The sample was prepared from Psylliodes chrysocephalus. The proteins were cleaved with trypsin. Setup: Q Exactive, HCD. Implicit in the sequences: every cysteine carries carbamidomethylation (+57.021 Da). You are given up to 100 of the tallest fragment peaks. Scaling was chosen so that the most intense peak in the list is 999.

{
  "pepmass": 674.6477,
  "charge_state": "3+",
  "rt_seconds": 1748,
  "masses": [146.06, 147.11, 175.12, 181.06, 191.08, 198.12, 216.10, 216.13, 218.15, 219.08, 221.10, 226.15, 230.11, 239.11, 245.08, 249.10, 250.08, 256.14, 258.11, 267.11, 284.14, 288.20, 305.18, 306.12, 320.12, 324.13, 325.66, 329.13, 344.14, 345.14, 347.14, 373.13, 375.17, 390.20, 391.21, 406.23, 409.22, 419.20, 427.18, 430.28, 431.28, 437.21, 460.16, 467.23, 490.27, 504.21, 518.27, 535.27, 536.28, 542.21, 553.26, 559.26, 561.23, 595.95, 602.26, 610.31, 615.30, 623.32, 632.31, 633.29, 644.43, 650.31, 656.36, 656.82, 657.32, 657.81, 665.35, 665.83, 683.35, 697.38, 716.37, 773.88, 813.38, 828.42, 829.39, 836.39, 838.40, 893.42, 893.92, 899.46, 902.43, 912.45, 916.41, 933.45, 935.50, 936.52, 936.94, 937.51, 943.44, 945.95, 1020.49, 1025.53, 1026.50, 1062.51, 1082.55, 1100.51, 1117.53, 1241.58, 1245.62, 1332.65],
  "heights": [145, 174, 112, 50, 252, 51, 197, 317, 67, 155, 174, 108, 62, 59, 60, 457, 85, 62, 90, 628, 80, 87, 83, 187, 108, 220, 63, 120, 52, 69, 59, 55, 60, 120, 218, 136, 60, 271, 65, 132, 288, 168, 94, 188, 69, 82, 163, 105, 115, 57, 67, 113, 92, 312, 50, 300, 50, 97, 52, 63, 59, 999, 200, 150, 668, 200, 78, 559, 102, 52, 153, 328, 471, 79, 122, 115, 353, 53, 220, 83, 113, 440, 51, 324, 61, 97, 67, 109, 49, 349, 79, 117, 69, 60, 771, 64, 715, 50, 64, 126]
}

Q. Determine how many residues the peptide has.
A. Residues: 17.

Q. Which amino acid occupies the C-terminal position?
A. Lysine (K).

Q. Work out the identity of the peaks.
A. {"147.11": "y(1)+ +K", "390.20": "y(3)+ +NE", "553.26": "y(4)+ +Y", "650.31": "y(5)+ +P", "325.66": "y(5)++", "836.39": "y(6)+ +W", "933.45": "y(7)+ +P", "467.23": "y(7)++", "1020.49": "y(8)+ +S", "1117.53": "y(9)+ +P", "1245.62": "y(10)+ +K", "623.32": "y(10)++", "1332.65": "y(11)+ +S", "716.37": "y(12)++ +V", "773.88": "y(13)++ +D", "838.40": "y(14)++ +E", "902.43": "y(15)++ +Q", "945.95": "y(16)++ +S", "219.08": "b(2)+ +MS", "347.14": "b(3)+ +Q", "632.31": "y(5)-H2O+", "633.29": "y(5)-NH3+", "1100.51": "y(9)-NH3+", "829.39": "y(14)-H2O++", "893.92": "y(15)-NH3++", "936.94": "y(16)-H2O++", "329.13": "b(3)-H2O+", "191.08": "a(2)+", "344.14": "internal EDV", "345.14": "internal SQE", "373.13": "internal QED", "375.17": "internal PYN", "504.21": "internal PYNE"}

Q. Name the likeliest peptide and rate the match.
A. MSQEDVSKPSPWPYNEK
Probability correct: 0.99
Alternatives: none found

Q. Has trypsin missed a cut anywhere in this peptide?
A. None were missed.

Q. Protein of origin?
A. NADH dehydrogenase [ubiquinone] 1 alpha subcomplex subunit 10, mitochondrial (PSYICH_LOCUS6308, A0A9P0CRQ9), residues 40 to 56.